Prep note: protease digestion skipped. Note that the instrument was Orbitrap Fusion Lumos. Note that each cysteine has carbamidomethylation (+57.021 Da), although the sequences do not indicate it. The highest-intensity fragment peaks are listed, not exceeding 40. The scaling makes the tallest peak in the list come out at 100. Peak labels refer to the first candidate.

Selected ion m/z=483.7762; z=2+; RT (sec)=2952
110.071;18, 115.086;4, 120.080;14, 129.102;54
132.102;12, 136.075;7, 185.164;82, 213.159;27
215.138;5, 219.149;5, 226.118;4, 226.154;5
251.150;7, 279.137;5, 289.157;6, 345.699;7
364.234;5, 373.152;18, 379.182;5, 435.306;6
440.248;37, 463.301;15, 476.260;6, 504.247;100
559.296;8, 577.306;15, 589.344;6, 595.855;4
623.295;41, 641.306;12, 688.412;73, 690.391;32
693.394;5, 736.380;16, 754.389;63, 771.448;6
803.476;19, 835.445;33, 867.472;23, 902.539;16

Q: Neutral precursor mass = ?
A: In daltons, 965.538, from (m/z − 1.00728) × 2.

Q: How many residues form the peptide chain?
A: Its length is 9 residues.

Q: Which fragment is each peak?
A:
132.102	y1 +L
279.137	y2 +M[Oxidation]
504.247	y5 +PGA
641.306	y6 +H
754.389	y7 +I
867.472	y8 +I
213.159	b2 +VI
463.301	b4 +IH
688.412	b7 +PGA
835.445	b8 +M[Oxidation]
215.138	y2-64
440.248	y5-64
577.306	y6-64
690.391	y7-64
803.476	y8-64
771.448	b8-64
185.164	a2
435.306	a4
226.118	internal PGA
251.150	internal IH
364.234	internal IIH
373.152	internal PGAM[Oxidation]
110.071	immonium H

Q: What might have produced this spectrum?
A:
#1 VIIHPGAM[Oxidation]L, near certain, 99%

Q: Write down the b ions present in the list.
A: b2, b4, b7 and b8.

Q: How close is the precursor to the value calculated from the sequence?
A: The calculated m/z is 483.7757, so the error is +1.1 ppm.

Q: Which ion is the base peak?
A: The ion y5 gives the peak at m/z 504.247; it corresponds to the last 5 residues (PGAML), charge 1+.

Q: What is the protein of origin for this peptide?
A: WD repeat and FYVE domain-containing protein 3 (WDFY3, Q8IZQ1, Homo sapiens), residues 845 to 853.